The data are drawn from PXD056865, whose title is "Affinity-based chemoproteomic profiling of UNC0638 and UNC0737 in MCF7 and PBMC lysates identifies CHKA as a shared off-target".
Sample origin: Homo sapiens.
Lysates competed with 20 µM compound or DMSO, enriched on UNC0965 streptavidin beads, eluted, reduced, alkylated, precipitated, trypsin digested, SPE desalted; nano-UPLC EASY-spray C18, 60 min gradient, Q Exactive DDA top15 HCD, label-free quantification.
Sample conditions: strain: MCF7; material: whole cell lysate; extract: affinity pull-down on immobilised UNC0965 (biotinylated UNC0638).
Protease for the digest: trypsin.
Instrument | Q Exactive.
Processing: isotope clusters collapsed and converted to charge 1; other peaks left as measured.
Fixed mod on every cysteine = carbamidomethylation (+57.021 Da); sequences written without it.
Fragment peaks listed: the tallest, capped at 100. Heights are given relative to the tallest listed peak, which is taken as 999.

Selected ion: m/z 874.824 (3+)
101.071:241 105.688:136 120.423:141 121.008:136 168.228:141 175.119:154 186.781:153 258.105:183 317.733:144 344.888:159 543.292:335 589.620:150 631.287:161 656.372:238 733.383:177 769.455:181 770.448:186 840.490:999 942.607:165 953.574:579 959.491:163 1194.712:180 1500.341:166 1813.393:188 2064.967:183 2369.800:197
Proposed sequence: TKEQIVEMLVQEQLLAILPEAAR, probability 90%
Molecular formula: C116H200N30O36S
Calculated mass: 2621.4462 Da
Bond coverage: 8 of 22
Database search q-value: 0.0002
Protein match: SCAN domain-containing protein 1 (SCAND1, P57086)
Position in protein: 143-165
Protein's organism: Homo sapiens
Measured neutral mass: 2621.450 Da
Assignments:
imm(Q)	101.07
y1	175.12
y5	543.29
y6	656.37
y7	769.46
y8	840.49
y9	953.57
b8	959.49
y11	1194.71